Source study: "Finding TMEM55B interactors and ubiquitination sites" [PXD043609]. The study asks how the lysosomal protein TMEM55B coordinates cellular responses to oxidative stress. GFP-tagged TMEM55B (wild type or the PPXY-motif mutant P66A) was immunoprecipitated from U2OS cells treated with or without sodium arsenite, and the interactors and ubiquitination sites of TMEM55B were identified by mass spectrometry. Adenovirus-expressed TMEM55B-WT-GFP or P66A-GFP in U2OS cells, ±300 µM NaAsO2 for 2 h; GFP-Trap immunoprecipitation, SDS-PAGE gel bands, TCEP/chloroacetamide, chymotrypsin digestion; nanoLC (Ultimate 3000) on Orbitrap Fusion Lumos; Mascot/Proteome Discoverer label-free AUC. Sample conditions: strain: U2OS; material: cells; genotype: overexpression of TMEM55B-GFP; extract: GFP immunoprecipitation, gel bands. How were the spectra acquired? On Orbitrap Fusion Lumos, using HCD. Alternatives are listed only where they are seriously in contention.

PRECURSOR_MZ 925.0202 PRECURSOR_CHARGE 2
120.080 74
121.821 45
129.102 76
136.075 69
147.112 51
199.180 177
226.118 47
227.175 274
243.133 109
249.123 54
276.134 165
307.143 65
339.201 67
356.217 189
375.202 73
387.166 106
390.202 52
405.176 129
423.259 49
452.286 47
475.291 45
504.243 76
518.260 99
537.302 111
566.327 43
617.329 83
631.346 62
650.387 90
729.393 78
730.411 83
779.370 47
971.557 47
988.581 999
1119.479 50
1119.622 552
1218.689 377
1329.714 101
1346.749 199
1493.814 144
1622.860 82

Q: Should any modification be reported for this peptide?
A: Modifications to report: none.

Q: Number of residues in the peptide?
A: 15 residues long.

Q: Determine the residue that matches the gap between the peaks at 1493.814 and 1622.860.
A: Measured gap 129.046 versus residue mass 129.043: a match to glutamate (E).

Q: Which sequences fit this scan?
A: ILEFQVMPQLLNYLK, high

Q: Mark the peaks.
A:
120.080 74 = Imm-F
121.821 45 = unassigned
129.102 76 = y1-H2O
136.075 69 = Imm-Y
147.112 51 = y1
199.180 177 = a2
226.118 47 = internal-PQ
227.175 274 = b2
243.133 109 = internal-LE
249.123 54 = unassigned
276.134 165 = internal-FQ
307.143 65 = unassigned
339.201 67 = internal-PQL
356.217 189 = b3
375.202 73 = internal-FQV
387.166 106 = internal-EFQ-H2O
390.202 52 = internal-LEF
405.176 129 = internal-EFQ
423.259 49 = y3
452.286 47 = internal-PQLL
475.291 45 = unassigned
504.243 76 = internal-EFQV
518.260 99 = internal-LEFQ
537.302 111 = y4
566.327 43 = internal-PQLLN
617.329 83 = unassigned
631.346 62 = b5
650.387 90 = y5
729.393 78 = internal-PQLLNY
730.411 83 = b6
779.370 47 = unassigned
971.557 47 = y8-NH3
988.581 999 = y8
1119.479 50 = unassigned
1119.622 552 = y9
1218.689 377 = y10
1329.714 101 = y11-NH3
1346.749 199 = y11
1493.814 144 = y12
1622.860 82 = y13

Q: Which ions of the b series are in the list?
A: b2, b3, b5 and b6.